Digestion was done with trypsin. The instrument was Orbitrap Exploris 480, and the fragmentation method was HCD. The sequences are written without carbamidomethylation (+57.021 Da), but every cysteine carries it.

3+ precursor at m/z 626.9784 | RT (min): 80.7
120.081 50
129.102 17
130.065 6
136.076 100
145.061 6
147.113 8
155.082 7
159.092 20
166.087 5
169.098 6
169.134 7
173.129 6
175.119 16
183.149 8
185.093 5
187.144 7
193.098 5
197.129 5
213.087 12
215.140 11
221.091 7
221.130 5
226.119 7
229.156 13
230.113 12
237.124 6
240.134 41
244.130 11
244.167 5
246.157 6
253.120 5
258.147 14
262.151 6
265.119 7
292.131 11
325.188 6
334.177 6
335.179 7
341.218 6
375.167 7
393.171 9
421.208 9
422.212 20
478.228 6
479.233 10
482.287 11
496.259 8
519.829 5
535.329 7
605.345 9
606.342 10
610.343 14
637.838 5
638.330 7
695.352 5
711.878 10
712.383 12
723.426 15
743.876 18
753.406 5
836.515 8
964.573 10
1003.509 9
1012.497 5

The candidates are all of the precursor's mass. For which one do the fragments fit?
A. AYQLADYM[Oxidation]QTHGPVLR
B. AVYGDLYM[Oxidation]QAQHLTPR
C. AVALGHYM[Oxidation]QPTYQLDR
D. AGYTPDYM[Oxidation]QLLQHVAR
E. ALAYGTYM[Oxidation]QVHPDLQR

D
Ion types: b and y; matched: 1 for A, 2 for B, 2 for C, 12 for D and 1 for E.

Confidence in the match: 0.99
Annotation: y1 = 175.119, y2 = 246.157, y4 = 482.287, y5 = 610.343, y6 = 723.426, y7 = 836.515, y8 = 964.573, y10 2+ = 637.838, y11 2+ = 695.352, y12 2+ = 743.876, b3 = 292.131, b4 = 393.171, y12-CH4SO 2+ = 711.878, b4-H2O = 375.167, imm. Y = 136.076, y12-CH4SO 2+ M+1 = 712.383